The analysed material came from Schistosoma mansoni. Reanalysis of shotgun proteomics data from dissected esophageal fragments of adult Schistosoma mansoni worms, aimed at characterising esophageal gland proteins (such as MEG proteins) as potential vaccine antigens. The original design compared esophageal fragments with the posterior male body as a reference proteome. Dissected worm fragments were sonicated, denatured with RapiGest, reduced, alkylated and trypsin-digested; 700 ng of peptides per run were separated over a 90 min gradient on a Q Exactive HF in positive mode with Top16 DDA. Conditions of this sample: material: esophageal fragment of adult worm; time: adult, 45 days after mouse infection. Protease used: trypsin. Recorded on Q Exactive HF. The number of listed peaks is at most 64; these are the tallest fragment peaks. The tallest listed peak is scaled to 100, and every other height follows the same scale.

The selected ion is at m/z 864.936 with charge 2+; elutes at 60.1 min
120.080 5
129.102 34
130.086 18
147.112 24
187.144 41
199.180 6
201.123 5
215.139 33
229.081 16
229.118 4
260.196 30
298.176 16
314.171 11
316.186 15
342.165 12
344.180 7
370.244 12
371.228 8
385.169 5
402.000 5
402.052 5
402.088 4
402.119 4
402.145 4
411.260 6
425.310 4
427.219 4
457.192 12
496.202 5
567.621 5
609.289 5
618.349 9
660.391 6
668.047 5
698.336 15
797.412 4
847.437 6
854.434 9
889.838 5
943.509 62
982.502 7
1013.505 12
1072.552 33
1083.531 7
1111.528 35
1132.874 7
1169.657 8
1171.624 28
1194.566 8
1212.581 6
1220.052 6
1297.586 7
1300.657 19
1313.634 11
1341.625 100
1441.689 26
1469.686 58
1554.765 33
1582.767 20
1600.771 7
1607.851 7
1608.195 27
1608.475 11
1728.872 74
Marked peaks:
m/z 129.102: y1-H2O
m/z 130.086: y1-NH3
m/z 147.112: y1
m/z 229.081: b2
m/z 260.196: y2
m/z 314.171: a3
m/z 342.165: b3
m/z 370.244: y3-H2O
m/z 371.228: y3-NH3
m/z 457.192: b4
m/z 618.349: y5
m/z 698.336: b6
m/z 854.434: b7
m/z 982.502: b8
m/z 1111.528: b9
m/z 1194.566: b10-H2O
m/z 1212.581: b10
m/z 1313.634: a11
m/z 1341.625: b11
m/z 1441.689: a12
m/z 1469.686: b12
m/z 1554.765: a13
m/z 1582.767: b13
m/z 1728.872: precursor
Hits: {"[Acetyl]-GELDQLRQETEQLK": "90%"}
Formula: C72H121N21O28
Calculated monoisotopic mass: 1727.8690 Da
Intensity explained: 56%
Bond coverage: 11 of 13
Taxon: Schistosoma mansoni
Residues the ladder does not order: G1-E2, Q5-L6
Further peaks fit a co-eluting peptide: TITLEVEPADTIEAVK, 2+, precursor 864.97. Ions: b2 215.139, b3 316.186, y6 660.391, y9 943.509, y10 1072.552, y11 1171.624, y12 1300.657